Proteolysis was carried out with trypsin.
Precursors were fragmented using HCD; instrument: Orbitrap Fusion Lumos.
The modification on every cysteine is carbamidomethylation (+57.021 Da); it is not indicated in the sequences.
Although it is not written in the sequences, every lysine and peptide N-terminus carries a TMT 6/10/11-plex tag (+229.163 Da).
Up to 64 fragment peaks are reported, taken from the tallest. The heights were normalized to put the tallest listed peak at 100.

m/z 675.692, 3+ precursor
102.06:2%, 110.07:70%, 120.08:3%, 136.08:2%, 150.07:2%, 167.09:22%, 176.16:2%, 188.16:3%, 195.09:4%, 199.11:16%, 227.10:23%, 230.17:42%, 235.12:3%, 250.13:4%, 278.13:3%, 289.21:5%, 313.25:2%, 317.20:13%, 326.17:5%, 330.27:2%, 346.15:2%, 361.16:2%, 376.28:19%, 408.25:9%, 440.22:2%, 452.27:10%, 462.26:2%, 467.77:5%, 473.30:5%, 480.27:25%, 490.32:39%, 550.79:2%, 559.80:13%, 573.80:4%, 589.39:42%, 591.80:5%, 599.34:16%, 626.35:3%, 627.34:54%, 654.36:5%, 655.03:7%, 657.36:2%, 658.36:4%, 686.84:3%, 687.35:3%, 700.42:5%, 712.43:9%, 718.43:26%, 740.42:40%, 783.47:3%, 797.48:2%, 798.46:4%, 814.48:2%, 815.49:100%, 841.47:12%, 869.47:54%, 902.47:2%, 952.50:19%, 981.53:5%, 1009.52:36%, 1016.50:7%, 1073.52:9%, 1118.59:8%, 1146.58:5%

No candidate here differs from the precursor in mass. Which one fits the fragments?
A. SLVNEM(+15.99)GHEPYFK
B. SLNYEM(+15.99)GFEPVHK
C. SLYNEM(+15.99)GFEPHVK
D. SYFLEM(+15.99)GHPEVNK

Answer: D (SYFLEM(+15.99)GHPEVNK). Matched b and y ions per candidate: 3 for A, 2 for B, 2 for C and 13 for D.

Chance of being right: 0.99
Fragment annotation: 102.06: imm. E | 110.07: imm. H | 120.08: imm. F | 136.08: imm. Y | 167.09: int. GH-CO | 195.09: int. GH | 199.11: int. PE-CO | 227.10: int. PE | 230.17: tag ion | 235.12: int. HP | 289.21: a1 | 317.20: b1 | 326.17: int. PEV | 376.28: y1 | 408.25: y5 2+ | 440.22: int. PEVN | 452.27: a2 | 462.26: b2-H2O | 467.77: y6-H2O 2+ | 473.30: y2-NH3 | 480.27: b2 | 490.32: y2 | 589.39: y3 | 599.34: a3 | 627.34: b3 | 654.36: precursor-CH4SO 3+ | 700.42: y4-H2O | 712.43: a4 | 718.43: y4 | 740.42: b4 | 797.48: y5-H2O | 798.46: y5-NH3 | 815.49: y5 | 841.47: a5 | 869.47: b5 | 952.50: b6-CH4SO | 1009.52: b7-CH4SO | 1016.50: b6 | 1073.52: b7 | 1146.58: b8-CH4SO